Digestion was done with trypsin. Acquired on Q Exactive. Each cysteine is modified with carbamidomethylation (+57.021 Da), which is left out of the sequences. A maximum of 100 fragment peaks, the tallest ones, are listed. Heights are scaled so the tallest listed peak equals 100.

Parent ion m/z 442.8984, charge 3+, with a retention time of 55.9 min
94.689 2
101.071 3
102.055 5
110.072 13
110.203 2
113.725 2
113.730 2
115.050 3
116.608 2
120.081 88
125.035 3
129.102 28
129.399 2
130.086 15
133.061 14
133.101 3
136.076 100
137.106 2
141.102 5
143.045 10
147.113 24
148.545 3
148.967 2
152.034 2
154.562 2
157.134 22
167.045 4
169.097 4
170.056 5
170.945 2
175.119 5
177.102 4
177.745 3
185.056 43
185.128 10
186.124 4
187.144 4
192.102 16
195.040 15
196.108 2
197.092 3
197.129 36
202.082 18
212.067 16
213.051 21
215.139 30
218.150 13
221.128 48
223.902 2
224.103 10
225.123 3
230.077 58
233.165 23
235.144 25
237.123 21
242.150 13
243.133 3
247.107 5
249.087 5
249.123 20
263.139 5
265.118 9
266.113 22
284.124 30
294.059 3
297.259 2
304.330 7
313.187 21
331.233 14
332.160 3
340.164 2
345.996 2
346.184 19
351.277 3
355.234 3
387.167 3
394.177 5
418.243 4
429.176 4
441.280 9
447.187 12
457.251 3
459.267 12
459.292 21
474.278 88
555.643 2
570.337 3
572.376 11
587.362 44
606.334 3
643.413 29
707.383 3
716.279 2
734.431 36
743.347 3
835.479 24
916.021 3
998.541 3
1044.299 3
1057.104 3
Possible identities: {"DNVYTFIGNRK": "almost certain, 99%"}
Molecular formula: C59H91N17O18; Calculated monoisotopic mass: 1325.6728 Da; Precursor mass error: +0.4 ppm; Bond coverage: 8 of 10; Cleavage: one end was not made by the enzyme
Fragment annotation: 120.081 is immonium F | 129.102 is y1-H2O | 130.086 is y1-NH3 | 136.076 is immonium Y | 147.113 is y1 | 202.082 is a2 | 212.067 is b2-H2O | 213.051 is b2-NH3 | 221.128 is TF-CO internal | 230.077 is b2 | 235.144 is VY-CO internal | 237.123 is YT-CO internal | 247.107 is YT-H2O internal | 249.123 is TF internal | 263.139 is VY internal | 265.118 is YT internal | 418.243 is y7++ | 457.251 is y4-NH3 | 474.278 is y4 | 570.337 is y5-NH3 | 587.362 is y5 | 606.334 is y10++ | 734.431 is y6 | 835.479 is y7 | 998.541 is y8